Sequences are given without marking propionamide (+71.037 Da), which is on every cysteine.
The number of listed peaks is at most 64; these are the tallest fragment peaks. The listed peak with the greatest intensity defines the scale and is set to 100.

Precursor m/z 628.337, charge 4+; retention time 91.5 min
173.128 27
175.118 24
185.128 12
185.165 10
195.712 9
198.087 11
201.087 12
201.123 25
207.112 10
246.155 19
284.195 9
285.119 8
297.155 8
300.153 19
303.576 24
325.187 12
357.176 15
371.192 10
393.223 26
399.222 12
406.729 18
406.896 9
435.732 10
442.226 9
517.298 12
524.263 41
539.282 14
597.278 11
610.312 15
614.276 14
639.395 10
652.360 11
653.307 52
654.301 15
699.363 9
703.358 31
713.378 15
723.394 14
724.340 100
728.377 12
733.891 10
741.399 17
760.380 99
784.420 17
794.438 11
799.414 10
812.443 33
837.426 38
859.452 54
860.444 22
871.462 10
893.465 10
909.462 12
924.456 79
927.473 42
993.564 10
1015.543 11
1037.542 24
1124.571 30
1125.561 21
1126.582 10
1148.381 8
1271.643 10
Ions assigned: [(175.118, "y1+"), (246.155, "y2+"), (393.223, "y3+"), (524.263, "y4+"), (653.307, "y5+"), (724.340, "y6+"), (837.426, "y7+"), (924.456, "y8+"), (1037.542, "y9+"), (1124.571, "y10+"), (1271.643, "y11+"), (284.195, "b3+"), (399.222, "b4+"), (812.443, "b9+"), (610.312, "b7-H2O+"), (723.394, "b8-H2O+"), (794.438, "b9-H2O+"), (185.128, "internal-AL"), (201.087, "internal-AE"), (300.153, "internal-ALD"), (371.192, "internal-ALDA")]
Top hit: VALDAASLALVGSAFSISLAEMFAR, probability 99%
Elemental formula: C113H184N28O34S
Share of listed intensity explained: 45%
Backbone bonds with an ion: 14 of 24
Protein: Solute carrier family 26 member 1 (SLC26A1, A0A3Q1M3P2)
Position in protein: 485-509
Species: Bos taurus
Likely also present: LSVEEAVAAGVVGGELQEK/3 at m/z 629.00, with b2+ 201.123, y4+ 517.298, y6+ 703.358, b7+ 728.377, y7+ 760.380, b8+ 799.414, y8+ 859.452, b10+ 927.473, y10+ 1015.543

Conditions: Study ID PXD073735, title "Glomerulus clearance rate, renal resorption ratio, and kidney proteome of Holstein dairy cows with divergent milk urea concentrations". The sample was obtained from Bos taurus. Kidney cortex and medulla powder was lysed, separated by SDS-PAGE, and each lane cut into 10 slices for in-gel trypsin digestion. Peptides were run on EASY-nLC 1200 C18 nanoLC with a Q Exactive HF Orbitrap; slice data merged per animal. Sample conditions: strain: German Holstein; material: kidney cortex and medulla; medium: total mixed ration, 15% crude protein. The digestion used trypsin. Measured on Q Exactive HF.